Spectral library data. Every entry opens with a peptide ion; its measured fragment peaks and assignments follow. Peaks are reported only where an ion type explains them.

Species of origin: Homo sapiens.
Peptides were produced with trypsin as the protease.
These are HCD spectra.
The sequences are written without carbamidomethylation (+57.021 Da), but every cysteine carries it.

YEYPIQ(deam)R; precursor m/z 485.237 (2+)
136.076 100 immonium Y
158.092 2 y1-NH3
175.119 26 y1
183.149 7 internal-PI-CO
211.144 4 internal-PI
233.128 3 internal-YP-CO
257.652 17 y4²⁺
261.123 3 internal-YP
265.118 91 a2
287.135 2 y2-NH3
293.113 51 b2
304.162 4 y2
339.183 2 y5²⁺
340.186 5 internal-PIQ(deam)
417.245 8 y3
496.285 1 y4-H2O
497.270 8 y4-NH3
514.298 87 y4
660.335 6 y5-NH3
677.360 81 y5
788.397 4 y6-H2O
806.402 10 y6
Confidence in the match: 0.99

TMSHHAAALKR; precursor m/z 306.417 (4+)
104.053 44 immonium M
110.071 100 immonium H
143.081 12 internal-AA
175.118 62 y1
185.127 11 internal-AL
197.102 15 internal-SH-CO
205.100 26 a2
208.652 6 y3²⁺
209.103 24 internal-HA
225.097 73 internal-SH
256.158 7 y7³⁺
301.846 25 y8³⁺
303.213 49 y2
315.207 14 y6²⁺
330.856 50 y9³⁺
344.143 12 internal-SHH-H2O
362.155 15 internal-SHH
374.536 15 y10³⁺
383.737 60 y7²⁺
416.296 27 y3
433.192 14 internal-SHHA
452.263 11 y8²⁺
487.334 32 y4
495.780 31 y9²⁺
558.369 26 y5
629.407 39 y6
766.461 22 y7
Confidence in the match: 0.99

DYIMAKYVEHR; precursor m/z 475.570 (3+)
110.072 5 immonium H
136.077 28 immonium Y
158.093 2 y1-NH3
175.120 22 y1
200.141 15 internal-AK
217.138 13 internal-IM-CO
245.133 8 internal-IM
251.104 100 a2
261.089 3 b2-H2O
279.100 18 b2
294.170 4 y2-H2O
312.180 41 y2
316.170 3 internal-IMA
363.207 2 internal-AKY
392.185 3 b3
416.231 5 y6²⁺
441.224 12 y3
451.749 5 y7²⁺
494.246 6 internal-MAKY
517.270 8 y8²⁺
540.293 24 y4
573.811 3 y9²⁺
703.357 59 y5
831.452 10 y6
902.490 16 y7
1033.535 2 y8
Confidence in the match: 0.90

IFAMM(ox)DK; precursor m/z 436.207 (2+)
120.081 18 immonium F
219.113 1 internal-FA
233.165 61 a2
261.160 26 b2
262.139 3 y2
263.069 1 internal-M(ox)D
332.197 3 b3
345.177 1 y3-CH4SO
350.120 1 internal-AMM(ox)
379.665 5 y6²⁺
409.176 6 y3
465.147 1 internal-AMM(ox)D
476.218 2 y4-CH4SO
540.217 12 y4
547.255 17 y5-CH4SO
611.254 100 y5
694.323 10 y6-CH4SO
758.322 53 y6
Confidence in the match: 0.98